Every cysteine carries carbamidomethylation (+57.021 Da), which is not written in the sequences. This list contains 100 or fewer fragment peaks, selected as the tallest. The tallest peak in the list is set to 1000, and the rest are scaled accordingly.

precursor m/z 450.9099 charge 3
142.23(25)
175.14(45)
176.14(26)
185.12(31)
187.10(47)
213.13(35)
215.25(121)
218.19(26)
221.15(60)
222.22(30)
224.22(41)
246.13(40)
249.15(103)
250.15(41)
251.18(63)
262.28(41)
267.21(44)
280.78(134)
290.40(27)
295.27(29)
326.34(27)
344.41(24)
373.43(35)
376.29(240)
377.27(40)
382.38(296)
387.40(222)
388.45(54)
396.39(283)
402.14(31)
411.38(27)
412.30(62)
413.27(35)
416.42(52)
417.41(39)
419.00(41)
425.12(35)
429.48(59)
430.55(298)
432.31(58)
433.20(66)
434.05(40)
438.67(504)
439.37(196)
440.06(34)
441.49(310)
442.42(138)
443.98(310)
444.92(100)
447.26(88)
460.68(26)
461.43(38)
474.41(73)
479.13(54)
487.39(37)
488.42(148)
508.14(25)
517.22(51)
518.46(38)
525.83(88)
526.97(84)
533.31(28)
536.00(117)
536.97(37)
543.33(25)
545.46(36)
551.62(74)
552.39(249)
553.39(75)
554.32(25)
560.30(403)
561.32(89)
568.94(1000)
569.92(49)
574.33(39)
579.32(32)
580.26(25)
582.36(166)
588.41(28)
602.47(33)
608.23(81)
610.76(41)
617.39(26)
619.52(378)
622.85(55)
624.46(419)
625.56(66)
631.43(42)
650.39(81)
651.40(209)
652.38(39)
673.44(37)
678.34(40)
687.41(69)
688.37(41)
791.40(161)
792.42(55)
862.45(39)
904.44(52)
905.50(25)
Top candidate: LTYHYLLANSR, 0.99
Modified residues: none
Formula: C62H95N17O17
Precursor error: -1.0 ppm
Explained intensity: 40%
Backbone bonds with an ion: 8 of 10
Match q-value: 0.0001
Organism: Magallana gigas
Precursor neutral mass: 1349.708 Da
Ions assigned: 175.14: y1, 215.25: b2, 262.28: y2, 280.78: y5^2+, 376.29: y3, 377.27: y3 isotope, 387.40: b6-H2O^2+, 396.39: b6^2+, 443.98: b7-H2O^2+, 447.26: y4, 488.42: b8^2+, 560.30: y5, 561.32: y5 isotope, 568.94: y9^2+, 619.52: y10^2+, 673.44: y6, 678.34: b5, 791.40: b6, 792.42: b6 isotope, 904.44: b7, 905.50: b7 isotope

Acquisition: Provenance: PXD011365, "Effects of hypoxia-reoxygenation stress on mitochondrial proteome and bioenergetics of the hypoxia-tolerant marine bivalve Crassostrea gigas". Organism of origin: Magallana gigas. Gill mitochondria isolated; total proteins separated by 1D PAGE and in-gel trypsin digested (LTQ Orbitrap Classic), or phosphoproteins enriched with Pro-Q Diamond, short 1D PAGE cleanup, in-gel digestion, StageTips; C18 nanoLC, data-dependent CID MS/MS on LTQ Orbitrap Velos. The sample: material: gill mitochondria; extract: phosphoprotein-enriched mitochondrial proteins. Enzymatic digestion was performed using trypsin. Fragment masses are of low resolution, good to about 0.5 m/z.